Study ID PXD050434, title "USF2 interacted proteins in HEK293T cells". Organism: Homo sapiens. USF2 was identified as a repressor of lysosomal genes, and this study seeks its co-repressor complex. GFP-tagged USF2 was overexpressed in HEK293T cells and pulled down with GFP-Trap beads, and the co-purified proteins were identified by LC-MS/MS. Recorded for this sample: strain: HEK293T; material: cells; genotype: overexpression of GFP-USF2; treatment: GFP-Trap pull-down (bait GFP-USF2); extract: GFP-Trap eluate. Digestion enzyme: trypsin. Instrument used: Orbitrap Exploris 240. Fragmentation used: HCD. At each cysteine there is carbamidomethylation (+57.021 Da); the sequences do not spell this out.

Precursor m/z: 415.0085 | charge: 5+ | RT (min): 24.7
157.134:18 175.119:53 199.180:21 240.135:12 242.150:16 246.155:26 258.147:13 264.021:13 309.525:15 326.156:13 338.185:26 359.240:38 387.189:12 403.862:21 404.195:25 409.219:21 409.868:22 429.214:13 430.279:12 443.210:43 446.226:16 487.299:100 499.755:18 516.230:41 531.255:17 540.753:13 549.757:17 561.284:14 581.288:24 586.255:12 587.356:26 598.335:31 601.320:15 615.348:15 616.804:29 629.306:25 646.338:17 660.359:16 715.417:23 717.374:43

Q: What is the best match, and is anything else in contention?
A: RHEMPPHIYAITDTAYR, confident, 99%

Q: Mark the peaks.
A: y1 = 175.119, y2 = 338.185, y3 = 409.219, b5++ = 326.156, b7++ = 443.210, b8++ = 499.755, b9++ = 581.288, b10++ = 616.804

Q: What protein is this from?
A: Myosin-9 (MYH9, P35579), residues 143 to 159.

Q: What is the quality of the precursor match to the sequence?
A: Expected m/z 415.0094; deviation -2.1 ppm.

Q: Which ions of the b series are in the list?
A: b5, b7, b8, b9 and b10.

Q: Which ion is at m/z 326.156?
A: m/z 326.156 = b5++; the first 5 residues (RHEMP), charge 2+.